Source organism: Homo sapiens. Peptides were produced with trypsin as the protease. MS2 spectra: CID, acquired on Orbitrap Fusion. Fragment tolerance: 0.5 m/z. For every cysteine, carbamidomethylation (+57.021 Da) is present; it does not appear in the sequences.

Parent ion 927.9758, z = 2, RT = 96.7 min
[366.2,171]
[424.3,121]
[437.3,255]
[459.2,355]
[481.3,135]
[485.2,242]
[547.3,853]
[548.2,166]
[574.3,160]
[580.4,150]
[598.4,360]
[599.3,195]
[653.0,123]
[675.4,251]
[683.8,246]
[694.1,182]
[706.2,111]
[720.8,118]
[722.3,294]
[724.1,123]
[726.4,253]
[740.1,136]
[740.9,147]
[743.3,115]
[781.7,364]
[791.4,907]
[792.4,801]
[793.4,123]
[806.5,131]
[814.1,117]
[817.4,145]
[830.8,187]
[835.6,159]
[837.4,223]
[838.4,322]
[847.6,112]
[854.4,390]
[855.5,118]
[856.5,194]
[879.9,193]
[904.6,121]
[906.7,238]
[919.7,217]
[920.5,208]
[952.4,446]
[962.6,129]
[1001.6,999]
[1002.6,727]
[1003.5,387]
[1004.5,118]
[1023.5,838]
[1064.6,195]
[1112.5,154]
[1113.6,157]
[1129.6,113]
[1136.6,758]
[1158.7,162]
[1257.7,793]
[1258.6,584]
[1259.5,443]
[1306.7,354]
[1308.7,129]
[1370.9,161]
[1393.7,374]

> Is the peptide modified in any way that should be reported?
No modifications to list.

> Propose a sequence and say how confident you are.
VEQQLGAQPLPFPGMDK (near certain, 99%)

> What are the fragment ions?
485.2  b4
547.3  y5
548.2  y5 13C
580.4  b5-H2O
598.4  b5
726.4  b7
791.4  y7
814.1  y15++
837.4  b8-NH3
854.4  b8
855.5  b8 13C
904.6  y8
1001.6  y9
1002.6  y9 13C
1064.6  b10
1129.6  y10
1257.7  y12
1258.6  y12 13C
1308.7  b12
1370.9  y13

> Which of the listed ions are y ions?
y5, y7, y8, y9, y10, y12, y13 and y15.

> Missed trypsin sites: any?
Missed sites: 0.